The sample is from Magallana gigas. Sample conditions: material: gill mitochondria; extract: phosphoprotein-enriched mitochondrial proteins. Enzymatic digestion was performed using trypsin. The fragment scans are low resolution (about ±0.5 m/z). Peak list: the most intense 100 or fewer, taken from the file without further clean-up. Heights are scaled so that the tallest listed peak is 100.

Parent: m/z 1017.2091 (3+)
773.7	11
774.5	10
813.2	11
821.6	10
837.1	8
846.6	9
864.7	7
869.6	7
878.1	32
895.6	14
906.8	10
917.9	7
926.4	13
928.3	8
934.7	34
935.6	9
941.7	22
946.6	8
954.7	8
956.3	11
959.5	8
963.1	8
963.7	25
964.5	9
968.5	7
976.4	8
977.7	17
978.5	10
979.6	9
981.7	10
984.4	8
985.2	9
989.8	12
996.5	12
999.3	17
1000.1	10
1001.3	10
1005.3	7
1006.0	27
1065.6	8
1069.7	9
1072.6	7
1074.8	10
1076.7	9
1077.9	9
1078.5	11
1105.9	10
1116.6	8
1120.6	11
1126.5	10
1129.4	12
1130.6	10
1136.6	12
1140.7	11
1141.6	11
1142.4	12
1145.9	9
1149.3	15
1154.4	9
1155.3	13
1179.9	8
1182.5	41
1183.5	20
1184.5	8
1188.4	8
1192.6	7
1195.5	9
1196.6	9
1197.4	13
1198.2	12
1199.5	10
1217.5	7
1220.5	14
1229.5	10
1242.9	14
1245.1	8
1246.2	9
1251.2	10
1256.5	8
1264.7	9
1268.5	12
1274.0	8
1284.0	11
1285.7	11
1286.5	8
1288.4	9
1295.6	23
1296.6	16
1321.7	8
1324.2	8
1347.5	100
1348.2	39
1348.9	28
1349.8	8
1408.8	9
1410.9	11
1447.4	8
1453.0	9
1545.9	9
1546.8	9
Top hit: NNKPVNTSILNPLVHLLGDDAAC[Carbamidomethyl]IAYVK
Confidence: 99%
Modified residues: carbamidomethylation on C23 | Molecular formula: C135H221N37O41S | Monoisotopic mass: 3048.6066 Da | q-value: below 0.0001 | Observed mass: 3048.605 Da | Residues whose order the peaks leave open: N1-K3, P4-I9, P12-V14, C23-I24, A25-K28
Matched peaks: 773.7 (y14^2+) | 821.6 (b15^2+) | 878.1 (b16^2+) | 895.6 (y8) | 928.3 (y17^2+) | 934.7 (b17^2+) | 963.1 (b18^2+) | 968.5 (b9) | 985.2 (y18^2+) | 1149.3 (b22^2+) | 1182.5 (y11) | 1183.5 (y11 iso1) | 1195.5 (b11) | 1196.6 (b11 iso1) | 1285.7 (b24^2+) | 1295.6 (y12) | 1296.6 (y12 iso1) | 1347.5 (y25^2+) | 1408.8 (y13) | 1545.9 (y14) | 1546.8 (y14 iso1)